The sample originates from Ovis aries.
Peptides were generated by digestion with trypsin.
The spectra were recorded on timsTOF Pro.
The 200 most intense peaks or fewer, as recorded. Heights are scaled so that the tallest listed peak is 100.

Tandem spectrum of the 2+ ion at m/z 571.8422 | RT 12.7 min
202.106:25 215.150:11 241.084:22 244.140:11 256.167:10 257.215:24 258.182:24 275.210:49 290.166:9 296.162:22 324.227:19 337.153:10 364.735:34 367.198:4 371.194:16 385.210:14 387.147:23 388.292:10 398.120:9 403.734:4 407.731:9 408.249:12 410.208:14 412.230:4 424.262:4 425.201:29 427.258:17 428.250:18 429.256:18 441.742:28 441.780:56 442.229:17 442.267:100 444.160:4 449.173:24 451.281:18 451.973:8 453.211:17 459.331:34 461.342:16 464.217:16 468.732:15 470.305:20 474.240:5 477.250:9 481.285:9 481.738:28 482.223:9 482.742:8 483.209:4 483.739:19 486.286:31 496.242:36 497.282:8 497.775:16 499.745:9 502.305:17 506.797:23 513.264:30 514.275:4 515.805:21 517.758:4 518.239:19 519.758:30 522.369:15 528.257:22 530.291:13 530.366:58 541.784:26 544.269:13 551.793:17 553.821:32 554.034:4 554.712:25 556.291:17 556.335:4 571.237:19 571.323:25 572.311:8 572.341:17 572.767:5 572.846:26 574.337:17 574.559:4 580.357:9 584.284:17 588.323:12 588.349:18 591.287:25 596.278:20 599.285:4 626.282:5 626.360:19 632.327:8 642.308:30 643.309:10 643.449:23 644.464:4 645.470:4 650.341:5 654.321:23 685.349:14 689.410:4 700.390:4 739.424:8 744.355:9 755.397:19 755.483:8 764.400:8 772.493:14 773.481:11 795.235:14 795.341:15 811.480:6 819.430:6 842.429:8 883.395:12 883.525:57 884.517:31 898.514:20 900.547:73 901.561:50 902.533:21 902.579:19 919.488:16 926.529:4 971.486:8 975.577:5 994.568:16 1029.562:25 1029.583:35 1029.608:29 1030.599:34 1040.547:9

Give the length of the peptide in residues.
Peptide length = 10 residues.

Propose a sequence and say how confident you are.
* IEQELAAIKK | 0.99

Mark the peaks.
* 275.210 = y2
* 388.292 = y3
* 459.331 = y4
* 530.366 = y5
* 643.449 = y6
* 772.493 = y7
* 900.547 = y8
* 1029.583 = y9
* 371.194 = b3
* 755.397 = b7
* 258.182 = y2-NH3
* 883.525 = y8-NH3
* 441.780 = y8-H2O++
* 442.267 = y8-NH3++
* 506.797 = y9-NH3++
* 482.223 = b4-H2O
* 483.209 = b4-NH3
* 256.167 = internal LAA
* 385.210 = internal ELAA
* 442.229 = internal QELA

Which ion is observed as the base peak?
m/z 442.267 = y8-NH3++; the last 8 residues (QELAAIKK), charge 2+ after loss of ammonia.